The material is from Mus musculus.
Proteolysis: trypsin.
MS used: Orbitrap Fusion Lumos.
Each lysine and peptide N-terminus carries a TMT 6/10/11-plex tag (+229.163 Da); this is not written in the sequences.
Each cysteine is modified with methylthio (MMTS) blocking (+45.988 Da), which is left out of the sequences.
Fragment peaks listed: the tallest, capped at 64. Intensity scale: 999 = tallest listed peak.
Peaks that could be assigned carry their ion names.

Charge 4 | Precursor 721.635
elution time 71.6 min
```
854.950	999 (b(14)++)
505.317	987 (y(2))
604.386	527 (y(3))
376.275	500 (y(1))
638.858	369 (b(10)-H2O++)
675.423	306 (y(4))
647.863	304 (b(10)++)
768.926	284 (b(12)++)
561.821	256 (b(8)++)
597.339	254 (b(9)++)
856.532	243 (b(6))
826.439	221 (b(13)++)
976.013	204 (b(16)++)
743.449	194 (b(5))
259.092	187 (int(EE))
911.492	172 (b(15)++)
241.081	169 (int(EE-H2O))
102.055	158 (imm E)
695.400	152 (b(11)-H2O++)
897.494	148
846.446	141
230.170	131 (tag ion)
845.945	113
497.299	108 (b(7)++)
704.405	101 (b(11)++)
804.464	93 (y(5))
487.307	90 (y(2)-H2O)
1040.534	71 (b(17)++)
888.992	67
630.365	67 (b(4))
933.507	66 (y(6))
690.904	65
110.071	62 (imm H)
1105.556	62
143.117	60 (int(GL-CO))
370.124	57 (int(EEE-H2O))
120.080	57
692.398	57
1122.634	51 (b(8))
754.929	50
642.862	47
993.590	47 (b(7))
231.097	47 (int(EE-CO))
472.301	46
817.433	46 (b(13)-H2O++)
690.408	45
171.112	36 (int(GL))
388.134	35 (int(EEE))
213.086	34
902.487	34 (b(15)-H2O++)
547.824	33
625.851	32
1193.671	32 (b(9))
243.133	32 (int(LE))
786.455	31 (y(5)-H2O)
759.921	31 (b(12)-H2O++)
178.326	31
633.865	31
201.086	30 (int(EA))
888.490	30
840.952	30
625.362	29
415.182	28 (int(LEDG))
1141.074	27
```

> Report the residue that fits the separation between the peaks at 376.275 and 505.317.
Measured gap 129.042 versus residue mass 129.043: a match to glutamate (E).

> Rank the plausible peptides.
{"DATLLIHEATLEDGLEEEAVEK": "99%"}

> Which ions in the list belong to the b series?
b4, b5, b6, b7, b8, b9, b10, b11, b12, b13, b14, b15, b16 and b17.

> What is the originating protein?
Zinc phosphodiesterase ELAC protein 2 (Elac2, Q80Y81), residues 675 to 696.